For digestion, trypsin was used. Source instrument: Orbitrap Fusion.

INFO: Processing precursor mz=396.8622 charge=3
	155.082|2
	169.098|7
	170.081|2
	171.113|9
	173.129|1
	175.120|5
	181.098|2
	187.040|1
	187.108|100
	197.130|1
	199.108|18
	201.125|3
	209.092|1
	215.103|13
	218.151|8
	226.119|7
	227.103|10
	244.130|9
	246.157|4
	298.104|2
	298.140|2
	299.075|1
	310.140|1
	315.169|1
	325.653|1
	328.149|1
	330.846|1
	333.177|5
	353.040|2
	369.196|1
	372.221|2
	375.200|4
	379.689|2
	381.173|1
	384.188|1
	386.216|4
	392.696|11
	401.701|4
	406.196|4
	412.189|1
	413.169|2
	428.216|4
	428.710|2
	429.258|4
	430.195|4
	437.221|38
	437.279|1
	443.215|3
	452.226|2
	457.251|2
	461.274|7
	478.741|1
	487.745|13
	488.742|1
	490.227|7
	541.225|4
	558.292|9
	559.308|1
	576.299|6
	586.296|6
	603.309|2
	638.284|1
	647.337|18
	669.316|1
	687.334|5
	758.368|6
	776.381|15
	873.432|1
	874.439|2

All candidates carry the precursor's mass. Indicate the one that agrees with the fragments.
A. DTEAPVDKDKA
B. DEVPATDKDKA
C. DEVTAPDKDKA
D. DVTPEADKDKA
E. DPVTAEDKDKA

Result: D, DVTPEADKDKA.

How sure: 99%
Annotation:
mz,ion
171.113,TP-28 internal
181.098,TP-18 internal
187.108,a2
199.108,TP internal
201.125,y2-17
209.092,PE-18 internal
215.103,b2
218.151,y2
227.103,PE internal
244.130,DK internal
298.140,b3-18
310.140,TPE-18 internal
315.169,y3-18
328.149,TPE internal
333.177,y3
379.689,y7-18^2+
413.169,PEAD internal
428.216,y8-18^2+
428.710,b8^2+
430.195,ADKD internal
437.221,y8^2+
461.274,y4
478.741,y9-18^2+
487.745,y9^2+
558.292,y5-18
576.299,y5
647.337,y6
758.368,y7-18
776.381,y7
873.432,y8
Likely interfering peptide: RTQAEIDEAR, charge 3, m/z 396.87; its peaks: y1 175.120, y2 246.157, y3 375.200, b3 386.216, b4 457.251, y4 490.227, b5 586.296, y5 603.309